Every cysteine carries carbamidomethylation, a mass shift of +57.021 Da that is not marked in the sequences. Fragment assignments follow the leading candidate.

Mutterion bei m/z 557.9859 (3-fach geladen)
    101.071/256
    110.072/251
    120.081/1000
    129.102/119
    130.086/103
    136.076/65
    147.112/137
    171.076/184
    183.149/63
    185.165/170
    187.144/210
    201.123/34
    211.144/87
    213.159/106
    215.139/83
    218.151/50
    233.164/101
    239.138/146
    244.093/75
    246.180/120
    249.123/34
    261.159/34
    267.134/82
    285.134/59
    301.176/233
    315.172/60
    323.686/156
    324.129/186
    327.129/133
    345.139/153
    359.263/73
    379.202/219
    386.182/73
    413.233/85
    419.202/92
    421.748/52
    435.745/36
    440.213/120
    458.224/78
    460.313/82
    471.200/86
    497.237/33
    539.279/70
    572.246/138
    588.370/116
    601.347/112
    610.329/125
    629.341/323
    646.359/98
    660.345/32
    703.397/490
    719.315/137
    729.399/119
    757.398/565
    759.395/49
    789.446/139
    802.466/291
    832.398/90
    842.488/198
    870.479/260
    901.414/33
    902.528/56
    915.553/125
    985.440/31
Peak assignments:
y1: 147.112
y2: 246.180
y3: 359.263
y4: 460.313
y5: 588.370
y6: 703.397
y7: 802.466
y8: 915.553
b3: 419.202
b5: 629.341
b5++: 315.172
b6: 757.398
b6++: 379.202
b7: 870.479
b7++: 435.745
y1-H2O: 129.102
y1-NH3: 130.086
a5: 601.347
a6: 729.399
a7: 842.488
int. PL-CO: 183.149
int. LV-CO: 185.165
int. TL-CO: 187.144
int. PL: 211.144
int. LV: 213.159
int. TL: 215.139
int. DQ: 244.093
int. DQT-H2O: 327.129
int. DQT: 345.139
int. DQTL: 458.224
Imm-Q: 101.071
Imm-F: 120.081
Peptide: FDRPLQLVDQTLVK
Probability correct: 99%
Other contenders: none found
Mods: none
Chemical formula: C76H126N20O22
Calculated monoisotopic mass: 1670.9356 Da
Precursor error: +0.2 ppm
Backbone bonds with an ion: 10 of 13
Precursor neutral mass: 1670.936 Da
Order taken from the database: F1-R3, P4-L5

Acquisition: The sample under study is from Aedes aegypti aegypti. Conditions of this sample: material: eggshell from mature ovarian follicles; extract: 6 M guanidine hydrochloride extraction, gel band; time: 4 days after blood meal. The sample was digested using trypsin. The instrument in this experiment was Q Exactive Plus.